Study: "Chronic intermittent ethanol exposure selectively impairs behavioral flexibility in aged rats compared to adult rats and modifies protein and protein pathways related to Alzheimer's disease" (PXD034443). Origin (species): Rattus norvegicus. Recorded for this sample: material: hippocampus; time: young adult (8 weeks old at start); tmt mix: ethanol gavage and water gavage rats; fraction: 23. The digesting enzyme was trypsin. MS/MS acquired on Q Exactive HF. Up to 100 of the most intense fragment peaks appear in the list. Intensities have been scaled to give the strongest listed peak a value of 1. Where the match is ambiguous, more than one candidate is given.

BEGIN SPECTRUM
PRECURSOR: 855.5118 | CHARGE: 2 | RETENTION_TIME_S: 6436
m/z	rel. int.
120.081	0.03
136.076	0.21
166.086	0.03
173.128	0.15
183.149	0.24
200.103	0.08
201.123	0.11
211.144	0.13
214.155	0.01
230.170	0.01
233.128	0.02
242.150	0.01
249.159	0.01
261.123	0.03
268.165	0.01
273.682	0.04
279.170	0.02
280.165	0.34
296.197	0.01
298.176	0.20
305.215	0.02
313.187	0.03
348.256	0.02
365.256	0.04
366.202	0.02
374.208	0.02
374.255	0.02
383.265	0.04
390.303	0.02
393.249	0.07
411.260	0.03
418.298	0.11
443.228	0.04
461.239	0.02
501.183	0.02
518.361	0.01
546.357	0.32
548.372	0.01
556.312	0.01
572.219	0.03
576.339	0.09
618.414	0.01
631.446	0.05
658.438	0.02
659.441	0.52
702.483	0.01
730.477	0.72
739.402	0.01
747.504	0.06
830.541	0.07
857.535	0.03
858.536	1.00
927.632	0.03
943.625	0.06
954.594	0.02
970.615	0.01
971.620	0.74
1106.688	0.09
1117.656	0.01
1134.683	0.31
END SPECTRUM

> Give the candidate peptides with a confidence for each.
[TMTpro]-LQIAQLYPISIF [0.99]

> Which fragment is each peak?
858.536 [b5]; 971.620 [b6]; 730.477 [b4]; 659.441 [b3]; 280.165 [internal PIS-H2O]; 546.357 [b2]; 1134.683 [b7]; 183.149 [internal PI-CO]; 136.076 [imm Y]; 298.176 [internal PIS]; 173.128 [internal IS-CO]; 211.144 [internal PI]; 201.123 [internal IS]; 418.298 [b1]; 576.339 [y5]; 1106.688 [a7]; 200.103 [internal AQ]; 830.541 [a5]; 943.625 [a6]; 631.446 [a3]; 411.260 [internal PISI]; 166.086 [y1]; 313.187 [internal QIA]; 261.123 [internal YP]; 120.081 [imm F]; 279.170 [y2]; 390.303 [a1]; 954.594 [b6-NH3]; 366.202 [y3]; 305.215 [tag ion]; 374.208 [internal LYP]; 233.128 [internal YP-CO]; 461.239 [internal YPIS]; 242.150 [internal QI]; 1117.656 [b7-NH3]; 702.483 [a4]; 739.402 [y6]; 214.155 [internal QI-CO]; 518.361 [a2]

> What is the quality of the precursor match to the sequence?
With a calculated m/z of 855.5117, the error comes to +0.1 ppm.

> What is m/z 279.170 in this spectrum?
The ion y2 gives the peak at m/z 279.170; it corresponds to the last 2 residues (IF), charge 1+.

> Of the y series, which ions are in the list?
y1, y2, y3, y5 and y6.